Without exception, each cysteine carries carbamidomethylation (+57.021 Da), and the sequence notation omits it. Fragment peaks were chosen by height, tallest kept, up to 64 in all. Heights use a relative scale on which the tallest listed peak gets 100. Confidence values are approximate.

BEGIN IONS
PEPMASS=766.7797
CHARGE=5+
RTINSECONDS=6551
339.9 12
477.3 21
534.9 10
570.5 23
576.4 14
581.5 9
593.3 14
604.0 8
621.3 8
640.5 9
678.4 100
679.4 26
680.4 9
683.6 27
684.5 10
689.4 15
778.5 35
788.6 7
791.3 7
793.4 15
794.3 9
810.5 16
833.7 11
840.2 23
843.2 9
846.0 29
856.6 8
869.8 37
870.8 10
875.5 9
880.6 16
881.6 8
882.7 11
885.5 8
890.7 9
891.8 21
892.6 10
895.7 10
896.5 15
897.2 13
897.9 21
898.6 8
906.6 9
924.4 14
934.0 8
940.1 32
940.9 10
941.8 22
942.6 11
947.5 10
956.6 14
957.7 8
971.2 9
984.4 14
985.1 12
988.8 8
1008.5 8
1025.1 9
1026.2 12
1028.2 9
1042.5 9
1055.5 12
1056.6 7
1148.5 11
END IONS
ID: HNVIEIPAHGAPFDPSVHEALSSEATDQMAPGHIVR
Certainty: 0.98
PTMs: none
Precursor error: -0.5 ppm
Species: Bdellovibrio bacteriovorus
Observed mass: 3828.862 Da
Matched peaks:
  581.5 y5
  678.4 y6
  339.9 y6²⁺
  880.6 y8
  1008.5 y9
  956.6 y18²⁺
  778.5 y22³⁺
  593.3 b5
  534.9 b10²⁺
  570.5 b11²⁺
  869.8 b25³⁺
  679.4 y6+i
  881.6 y8+i

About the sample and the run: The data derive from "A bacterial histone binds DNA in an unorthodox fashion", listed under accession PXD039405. The sample: organism: Bdellovibrio bacteriovorus; material: cells; extract: sucrose gradient top fraction (soluble cytosolic proteins); method: LTQ Orbitrap Velos, CID, 120 min stepped gradient. Digestion enzyme: trypsin. Dissociation method: CID. Expect fragment mass errors of up to 0.5 m/z.